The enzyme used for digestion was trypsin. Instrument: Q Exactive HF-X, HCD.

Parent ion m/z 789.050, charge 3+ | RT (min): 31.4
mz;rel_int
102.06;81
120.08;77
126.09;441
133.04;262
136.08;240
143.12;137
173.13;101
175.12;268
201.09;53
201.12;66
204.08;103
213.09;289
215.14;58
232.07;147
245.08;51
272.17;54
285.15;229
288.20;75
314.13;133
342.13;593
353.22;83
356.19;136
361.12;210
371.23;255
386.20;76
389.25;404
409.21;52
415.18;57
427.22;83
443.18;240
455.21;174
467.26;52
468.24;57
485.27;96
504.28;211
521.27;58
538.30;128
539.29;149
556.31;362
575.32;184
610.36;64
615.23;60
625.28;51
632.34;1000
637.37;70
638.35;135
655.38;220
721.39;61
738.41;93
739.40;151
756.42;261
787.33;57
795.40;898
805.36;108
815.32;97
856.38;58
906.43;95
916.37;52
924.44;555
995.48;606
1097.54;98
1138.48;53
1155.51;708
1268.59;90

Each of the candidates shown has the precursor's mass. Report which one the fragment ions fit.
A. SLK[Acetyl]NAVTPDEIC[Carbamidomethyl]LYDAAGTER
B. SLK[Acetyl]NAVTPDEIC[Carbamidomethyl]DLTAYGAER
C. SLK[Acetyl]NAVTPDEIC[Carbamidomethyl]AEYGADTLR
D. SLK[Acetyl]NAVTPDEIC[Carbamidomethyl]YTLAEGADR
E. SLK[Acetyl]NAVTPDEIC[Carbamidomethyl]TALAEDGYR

Candidate C, SLK[Acetyl]NAVTPDEIC[Carbamidomethyl]AEYGADTLR. A count of matched b and y ions gives 12 for A, 12 for B, 18 for C, 12 for D and 12 for E.

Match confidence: confident, 99%
Fragment annotation: 632.34 -> y6, 795.40 -> y7, 1155.51 -> y10, 995.48 -> y9, 342.13 -> internal-PDE, 924.44 -> y8, 126.09 -> Imm-K(ac)-NH3, 389.25 -> y3, 213.09 -> internal-PD, 175.12 -> y1, 133.04 -> Imm-C(cam), 756.42 -> b7, 371.23 -> b3, 136.08 -> Imm-Y, 443.18 -> internal-TPDE, 285.15 -> internal-K[Acetyl]N, 655.38 -> b6, 504.28 -> y4, 361.12 -> internal-C[Carbamidomethyl]AE, 575.32 -> y5, 739.40 -> b7-NH3, 539.29 -> b5-NH3, 232.07 -> internal-C[Carbamidomethyl]A, 143.12 -> Imm-K(ac), 356.19 -> internal-K[Acetyl]NA, 638.35 -> b6-NH3, 314.13 -> internal-TPD, 805.36 -> y14(2+), 204.08 -> internal-C[Carbamidomethyl]A-CO, 173.13 -> a2, 1097.54 -> b10, 485.27 -> b4, 906.43 -> y8-H2O, 738.41 -> b7-H2O, 1268.59 -> y11, 353.22 -> b3-H2O, 102.06 -> Imm-E, 386.20 -> internal-NAVT, 288.20 -> y2, 637.37 -> b6-H2O, 201.12 -> b2, 215.14 -> internal-TL, 468.24 -> b4-NH3, 1138.48 -> y10-NH3, 201.09 -> internal-AE, 467.26 -> b4-H2O, 245.08 -> internal-DE